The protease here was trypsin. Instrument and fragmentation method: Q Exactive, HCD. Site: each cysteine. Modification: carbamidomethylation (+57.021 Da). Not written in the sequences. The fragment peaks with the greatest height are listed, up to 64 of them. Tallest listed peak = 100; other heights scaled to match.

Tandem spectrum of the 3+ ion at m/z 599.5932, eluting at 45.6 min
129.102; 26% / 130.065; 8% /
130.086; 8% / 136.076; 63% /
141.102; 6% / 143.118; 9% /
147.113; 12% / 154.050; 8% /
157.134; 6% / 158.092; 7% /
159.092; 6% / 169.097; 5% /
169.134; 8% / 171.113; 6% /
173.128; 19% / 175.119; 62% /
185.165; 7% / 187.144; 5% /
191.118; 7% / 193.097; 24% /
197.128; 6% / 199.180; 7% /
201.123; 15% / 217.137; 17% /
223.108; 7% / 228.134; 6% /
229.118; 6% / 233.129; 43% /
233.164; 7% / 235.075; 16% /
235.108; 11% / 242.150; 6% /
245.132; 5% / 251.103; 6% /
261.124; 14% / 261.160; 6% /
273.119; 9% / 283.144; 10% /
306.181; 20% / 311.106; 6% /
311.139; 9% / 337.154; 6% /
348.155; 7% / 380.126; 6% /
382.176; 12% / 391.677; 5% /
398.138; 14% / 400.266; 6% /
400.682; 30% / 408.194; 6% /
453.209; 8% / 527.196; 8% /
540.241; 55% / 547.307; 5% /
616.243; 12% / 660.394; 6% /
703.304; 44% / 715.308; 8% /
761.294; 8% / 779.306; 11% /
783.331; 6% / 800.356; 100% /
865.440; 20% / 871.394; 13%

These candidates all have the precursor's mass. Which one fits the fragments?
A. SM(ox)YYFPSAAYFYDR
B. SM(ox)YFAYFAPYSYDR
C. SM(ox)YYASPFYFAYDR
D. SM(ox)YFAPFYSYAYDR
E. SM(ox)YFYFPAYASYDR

It is B, SM(ox)YFAYFAPYSYDR.

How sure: almost certain, 99%
Matched peaks:
136.076	imm(Y)
141.102	internal AP-CO
158.092	y1-NH3
169.097	internal AP
175.119	y1
223.108	internal YS-CO
233.129	internal PY-CO
235.075	b2
235.108	internal AY
251.103	internal YS
261.124	internal PY
273.119	y2-NH3
283.144	internal YF-CO
311.106	internal M(ox)Y
311.139	internal YF
348.155	internal PYS
380.126	b3-H2O
382.176	internal YFA
391.677	y6-H2O^2
398.138	b3
400.682	y6^2
453.209	y3
527.196	b4-H2O
540.241	y4
616.243	b5
703.304	y5
715.308	b6-CH4SO
761.294	b6-H2O
779.306	b6
783.331	y6-NH3
800.356	y6
871.394	y7